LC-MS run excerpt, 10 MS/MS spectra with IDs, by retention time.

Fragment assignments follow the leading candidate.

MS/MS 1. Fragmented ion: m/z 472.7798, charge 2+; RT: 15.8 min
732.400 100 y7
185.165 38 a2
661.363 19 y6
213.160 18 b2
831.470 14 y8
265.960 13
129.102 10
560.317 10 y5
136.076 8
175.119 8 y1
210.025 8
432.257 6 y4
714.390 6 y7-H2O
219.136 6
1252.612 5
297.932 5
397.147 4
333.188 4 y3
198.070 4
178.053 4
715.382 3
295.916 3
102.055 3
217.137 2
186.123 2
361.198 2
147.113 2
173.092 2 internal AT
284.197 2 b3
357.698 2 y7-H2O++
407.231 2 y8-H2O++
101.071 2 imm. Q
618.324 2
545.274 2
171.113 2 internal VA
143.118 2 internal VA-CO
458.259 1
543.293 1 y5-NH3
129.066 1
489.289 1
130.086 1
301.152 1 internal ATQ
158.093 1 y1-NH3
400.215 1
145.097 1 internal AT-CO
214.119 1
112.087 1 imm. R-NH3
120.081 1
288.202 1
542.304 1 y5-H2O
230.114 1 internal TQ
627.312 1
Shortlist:
1. IVATQVASR [0.99]
Modified residues: none
Source protein: aldehyde dehydrogenase (NAD(+)) (ACA1_164050, L8GTX1)

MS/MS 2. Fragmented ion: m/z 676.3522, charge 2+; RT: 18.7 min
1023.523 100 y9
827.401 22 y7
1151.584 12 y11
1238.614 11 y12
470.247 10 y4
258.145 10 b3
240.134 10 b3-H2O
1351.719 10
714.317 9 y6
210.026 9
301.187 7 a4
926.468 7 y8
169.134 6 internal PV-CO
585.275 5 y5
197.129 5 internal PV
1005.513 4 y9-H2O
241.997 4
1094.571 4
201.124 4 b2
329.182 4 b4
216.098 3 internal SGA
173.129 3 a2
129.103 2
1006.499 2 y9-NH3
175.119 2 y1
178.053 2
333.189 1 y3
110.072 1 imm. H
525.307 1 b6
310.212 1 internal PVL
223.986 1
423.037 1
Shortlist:
1. ISGAPVLEDHSAR [0.99]
Modified residues: none
Source protein: CBS domain containing protein (ACA1_267340, L8H2L9)

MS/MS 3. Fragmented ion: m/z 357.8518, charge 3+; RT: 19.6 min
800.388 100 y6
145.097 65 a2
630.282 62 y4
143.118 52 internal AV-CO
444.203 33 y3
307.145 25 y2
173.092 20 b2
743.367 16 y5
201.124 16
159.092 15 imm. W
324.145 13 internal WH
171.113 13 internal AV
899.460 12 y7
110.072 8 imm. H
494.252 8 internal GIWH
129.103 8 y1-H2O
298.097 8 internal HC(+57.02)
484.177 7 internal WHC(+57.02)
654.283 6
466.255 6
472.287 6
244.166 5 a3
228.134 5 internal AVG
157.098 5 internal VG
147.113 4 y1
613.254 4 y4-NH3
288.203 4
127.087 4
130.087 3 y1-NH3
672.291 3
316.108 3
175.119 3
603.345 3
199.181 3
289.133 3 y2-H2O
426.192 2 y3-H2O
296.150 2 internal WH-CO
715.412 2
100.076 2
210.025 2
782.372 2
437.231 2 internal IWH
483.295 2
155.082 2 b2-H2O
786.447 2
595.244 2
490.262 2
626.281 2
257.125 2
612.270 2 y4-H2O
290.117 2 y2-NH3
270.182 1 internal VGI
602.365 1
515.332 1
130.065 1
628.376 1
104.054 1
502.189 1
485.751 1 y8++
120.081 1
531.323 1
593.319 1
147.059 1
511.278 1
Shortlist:
1. TAVGIWHC(+57.02)K [0.99]
Modified residues: carbamidomethylation on C8
Source protein: Ribosomal L37ae protein family (ACA1_068680, L8HCL2)

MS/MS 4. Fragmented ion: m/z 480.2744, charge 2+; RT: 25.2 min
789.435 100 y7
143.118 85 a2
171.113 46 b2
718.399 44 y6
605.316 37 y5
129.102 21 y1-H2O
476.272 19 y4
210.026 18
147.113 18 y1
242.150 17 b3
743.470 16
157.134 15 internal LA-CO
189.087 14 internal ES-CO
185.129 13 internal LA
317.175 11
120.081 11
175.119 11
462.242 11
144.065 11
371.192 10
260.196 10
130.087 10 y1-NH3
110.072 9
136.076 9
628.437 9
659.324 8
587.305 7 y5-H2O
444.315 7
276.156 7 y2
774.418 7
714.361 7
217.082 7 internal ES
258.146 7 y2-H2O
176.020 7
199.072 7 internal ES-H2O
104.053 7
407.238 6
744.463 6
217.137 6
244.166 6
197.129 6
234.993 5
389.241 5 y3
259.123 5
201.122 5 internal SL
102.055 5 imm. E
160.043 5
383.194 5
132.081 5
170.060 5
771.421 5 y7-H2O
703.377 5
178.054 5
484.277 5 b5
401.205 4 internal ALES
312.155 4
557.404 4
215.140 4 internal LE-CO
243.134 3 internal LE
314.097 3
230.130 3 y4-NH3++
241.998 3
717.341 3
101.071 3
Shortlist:
1. GLALESLEK [0.99]
Modified residues: none
Source protein: Stressinducible protein STI1-like, putative (ACA1_074970, L8HEG7)

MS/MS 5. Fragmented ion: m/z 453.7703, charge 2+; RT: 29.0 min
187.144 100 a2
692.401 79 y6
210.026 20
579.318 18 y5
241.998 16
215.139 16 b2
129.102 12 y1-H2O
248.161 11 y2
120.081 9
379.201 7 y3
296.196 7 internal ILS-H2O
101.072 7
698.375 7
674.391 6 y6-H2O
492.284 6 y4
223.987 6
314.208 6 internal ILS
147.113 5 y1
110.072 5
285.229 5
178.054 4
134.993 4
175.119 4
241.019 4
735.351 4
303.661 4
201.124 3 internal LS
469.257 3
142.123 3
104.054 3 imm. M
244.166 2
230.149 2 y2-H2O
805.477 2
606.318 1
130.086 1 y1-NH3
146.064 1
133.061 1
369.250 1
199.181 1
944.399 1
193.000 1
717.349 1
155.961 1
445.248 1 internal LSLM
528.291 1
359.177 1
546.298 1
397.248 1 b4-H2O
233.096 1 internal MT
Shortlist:
1. TILSLMTK [0.99]
Modified residues: none
Source protein: ATP-citrate synthase (ACA1_058740, L8GXB0)

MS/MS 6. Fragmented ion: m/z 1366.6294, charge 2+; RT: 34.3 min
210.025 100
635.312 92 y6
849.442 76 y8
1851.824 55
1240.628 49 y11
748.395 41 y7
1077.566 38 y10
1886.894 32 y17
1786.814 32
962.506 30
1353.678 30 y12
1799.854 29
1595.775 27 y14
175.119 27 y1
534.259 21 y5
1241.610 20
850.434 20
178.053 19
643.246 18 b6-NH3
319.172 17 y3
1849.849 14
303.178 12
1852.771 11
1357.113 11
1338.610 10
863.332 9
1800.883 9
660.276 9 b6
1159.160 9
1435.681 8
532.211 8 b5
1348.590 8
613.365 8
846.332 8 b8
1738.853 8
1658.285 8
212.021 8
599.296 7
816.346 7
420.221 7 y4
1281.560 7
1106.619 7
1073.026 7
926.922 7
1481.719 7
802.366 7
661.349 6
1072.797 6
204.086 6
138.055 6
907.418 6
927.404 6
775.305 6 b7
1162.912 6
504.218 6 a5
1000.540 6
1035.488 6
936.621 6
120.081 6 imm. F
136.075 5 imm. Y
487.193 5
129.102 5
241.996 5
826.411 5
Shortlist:
1. SGSNWQDASGFNQLYDITITNTGSR [0.99]
Modified residues: none
Source protein: Carbohydrate binding domain CBM49 domain containing protein (ACA1_252830, L8HAP9)

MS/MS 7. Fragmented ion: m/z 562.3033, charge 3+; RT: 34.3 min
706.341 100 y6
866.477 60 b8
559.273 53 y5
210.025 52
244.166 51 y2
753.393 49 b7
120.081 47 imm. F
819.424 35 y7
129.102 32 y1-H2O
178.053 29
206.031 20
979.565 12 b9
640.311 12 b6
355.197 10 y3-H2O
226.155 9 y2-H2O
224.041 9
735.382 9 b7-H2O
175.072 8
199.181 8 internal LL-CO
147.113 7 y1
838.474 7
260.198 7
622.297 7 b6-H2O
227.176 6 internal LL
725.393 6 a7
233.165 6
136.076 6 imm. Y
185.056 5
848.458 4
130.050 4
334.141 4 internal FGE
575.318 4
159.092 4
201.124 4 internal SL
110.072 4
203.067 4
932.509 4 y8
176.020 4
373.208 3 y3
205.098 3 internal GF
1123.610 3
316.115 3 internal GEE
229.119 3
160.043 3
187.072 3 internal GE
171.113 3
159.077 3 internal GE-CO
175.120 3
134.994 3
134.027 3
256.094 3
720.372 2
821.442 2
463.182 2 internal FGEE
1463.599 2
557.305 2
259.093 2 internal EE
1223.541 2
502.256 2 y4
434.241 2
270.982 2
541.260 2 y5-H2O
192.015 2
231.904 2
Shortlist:
1. KYGFGSLLIFGEEPK [0.99]
Modified residues: none
Source protein: Elongation factor 1-gamma family protein (ACA1_268910, L8H2Q1)

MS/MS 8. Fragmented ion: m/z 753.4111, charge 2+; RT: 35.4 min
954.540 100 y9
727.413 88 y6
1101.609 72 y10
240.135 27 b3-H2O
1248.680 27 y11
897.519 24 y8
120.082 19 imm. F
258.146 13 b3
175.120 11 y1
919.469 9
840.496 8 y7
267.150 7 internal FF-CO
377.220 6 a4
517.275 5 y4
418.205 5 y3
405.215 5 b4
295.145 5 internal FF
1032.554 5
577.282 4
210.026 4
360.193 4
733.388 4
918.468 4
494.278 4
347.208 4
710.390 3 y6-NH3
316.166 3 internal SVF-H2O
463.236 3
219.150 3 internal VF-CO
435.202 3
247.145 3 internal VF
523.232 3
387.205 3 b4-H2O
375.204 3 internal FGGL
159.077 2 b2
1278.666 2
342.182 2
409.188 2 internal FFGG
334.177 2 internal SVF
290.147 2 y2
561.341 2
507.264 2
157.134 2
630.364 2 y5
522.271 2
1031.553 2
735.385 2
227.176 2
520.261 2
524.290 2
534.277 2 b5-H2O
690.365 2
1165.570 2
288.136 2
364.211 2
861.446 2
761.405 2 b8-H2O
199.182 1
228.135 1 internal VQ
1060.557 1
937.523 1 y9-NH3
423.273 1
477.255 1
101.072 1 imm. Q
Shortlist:
1. ASVFFGGLPIVQDR [0.99]
Modified residues: none
Source protein: RNA helicase (ACA1_349660, L8GJC9)

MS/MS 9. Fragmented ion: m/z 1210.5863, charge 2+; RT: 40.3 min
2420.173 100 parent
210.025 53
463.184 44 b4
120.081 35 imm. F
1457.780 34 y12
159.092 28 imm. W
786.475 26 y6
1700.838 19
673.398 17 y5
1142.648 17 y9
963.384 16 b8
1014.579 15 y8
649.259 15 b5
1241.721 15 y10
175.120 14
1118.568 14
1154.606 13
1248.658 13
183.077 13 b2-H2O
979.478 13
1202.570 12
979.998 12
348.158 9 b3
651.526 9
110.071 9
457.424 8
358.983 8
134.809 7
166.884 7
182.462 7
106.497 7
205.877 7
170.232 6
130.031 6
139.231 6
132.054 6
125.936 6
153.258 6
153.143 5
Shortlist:
1. (+42.01)-SAFDWANESEVQEVLEQIRK [0.90]
Modified residues: acetylation on the N-terminus
Source protein: Cofilin/tropomyosin-type actin-binding protein (ACA1_136170, L8GGT0)

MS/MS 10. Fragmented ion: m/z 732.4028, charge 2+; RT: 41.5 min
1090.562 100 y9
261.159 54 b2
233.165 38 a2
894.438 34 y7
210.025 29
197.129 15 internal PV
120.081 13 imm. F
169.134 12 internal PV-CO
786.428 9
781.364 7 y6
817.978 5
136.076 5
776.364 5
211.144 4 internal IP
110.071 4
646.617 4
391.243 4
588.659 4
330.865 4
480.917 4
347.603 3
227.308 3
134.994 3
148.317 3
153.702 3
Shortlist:
1. FLIPVLMEC(+57.02)LTK [0.90]
Modified residues: carbamidomethylation on C9
Source protein: Importin beta subunit (ACA1_224340, L8GST2)

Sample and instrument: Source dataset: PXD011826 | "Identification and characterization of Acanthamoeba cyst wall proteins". Taxonomy: Acanthamoeba castellanii str. Neff. Proteomic identification of cyst wall proteins of Acanthamoeba castellanii from purified mature cyst walls. Biological replicates were digested in solution or in gel with trypsin or chymotrypsin and analysed by LC-MS/MS to identify lectin families. Recorded for this sample: strain: Neff; material: purified mature cyst walls. The peptides come from proteins digested with trypsin.